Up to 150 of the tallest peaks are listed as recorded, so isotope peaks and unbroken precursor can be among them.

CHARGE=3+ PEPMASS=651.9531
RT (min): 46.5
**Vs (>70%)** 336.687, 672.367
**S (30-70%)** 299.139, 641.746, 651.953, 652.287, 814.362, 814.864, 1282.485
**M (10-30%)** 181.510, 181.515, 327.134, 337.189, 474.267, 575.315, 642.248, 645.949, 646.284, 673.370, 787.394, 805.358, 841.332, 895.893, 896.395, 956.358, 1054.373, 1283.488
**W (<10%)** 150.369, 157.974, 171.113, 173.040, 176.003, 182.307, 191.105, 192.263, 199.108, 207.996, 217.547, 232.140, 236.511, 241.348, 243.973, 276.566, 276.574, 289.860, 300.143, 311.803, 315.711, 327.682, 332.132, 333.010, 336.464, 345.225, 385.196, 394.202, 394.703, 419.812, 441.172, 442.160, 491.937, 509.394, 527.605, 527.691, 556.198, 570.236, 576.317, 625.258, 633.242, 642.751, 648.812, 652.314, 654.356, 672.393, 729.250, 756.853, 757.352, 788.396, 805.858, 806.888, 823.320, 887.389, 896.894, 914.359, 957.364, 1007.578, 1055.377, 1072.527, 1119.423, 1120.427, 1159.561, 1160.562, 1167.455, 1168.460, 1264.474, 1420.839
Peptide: YYDTDHSGDLDPTELGR
Match confidence: firm
Other candidates: none in contention
Modifications: none | Explained intensity: 81% | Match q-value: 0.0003 | Taxon: Chlamydomonas reinhardtii | Residues the ladder does not order: T4-D5, G8-D9, G16-R17
Annotation: [(171.113, "int LG"), (199.108, "int PT"), (232.140, "y2"), (299.139, "a2"), (300.143, "a2 iso1"), (327.134, "b2"), (327.682, "y6-18^2"), (336.687, "y6^2"), (337.189, "y6^2 iso1"), (345.225, "y3"), (385.196, "y7-18^2"), (394.202, "y7^2"), (394.703, "y7^2 iso1"), (441.172, "int TDHS"), (442.160, "b3"), (474.267, "y4"), (527.691, "b9^2"), (575.315, "y5"), (576.317, "y5 iso1"), (641.746, "b11^2"), (642.248, "b11^2 iso1"), (642.751, "b11^2 iso2"), (645.949, "prec-18^3"), (646.284, "prec-17^3"), (648.812, "y12^2"), (651.953, "prec^3"), (652.287, "prec^3 iso1"), (654.356, "y6-18"), (672.367, "y6"), (673.370, "y6 iso1"), (756.853, "y14^2"), (757.352, "y14^2 iso1"), (787.394, "y7"), (788.396, "y7 iso1"), (805.358, "y15-18^2"), (805.858, "y15-18^2 iso1"), (814.362, "y15^2"), (814.864, "y15^2 iso1"), (887.389, "y16-17^2"), (895.893, "y16^2"), (896.395, "y16^2 iso1"), (896.894, "y16^2 iso2"), (1054.373, "b9"), (1055.377, "b9 iso1"), (1072.527, "y10"), (1159.561, "y11"), (1160.562, "y11 iso1"), (1167.455, "b10"), (1168.460, "b10 iso1"), (1264.474, "b11-18"), (1282.485, "b11"), (1283.488, "b11 iso1")]

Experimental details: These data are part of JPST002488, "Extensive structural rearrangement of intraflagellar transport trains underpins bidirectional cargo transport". The sample is from Chlamydomonas reinhardtii. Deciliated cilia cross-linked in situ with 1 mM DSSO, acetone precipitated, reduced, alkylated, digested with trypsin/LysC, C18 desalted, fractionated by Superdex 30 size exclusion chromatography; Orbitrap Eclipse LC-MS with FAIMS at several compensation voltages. Sample conditions: strain: CC-4422 (dhc1b-3, mt+); genotype: dhc1b-3 temperature-sensitive dynein-2 heavy chain mutant; material: cilia; treatment: 34 °C for 10 hours, in situ DSSO cross-linking; medium: Tris-acetate-phosphate (TAP); extract: DSSO cross-linked peptides, size exclusion chromatography fraction; fraction: SEC B12. For digestion, trypsin was used. Instrument | Orbitrap Eclipse.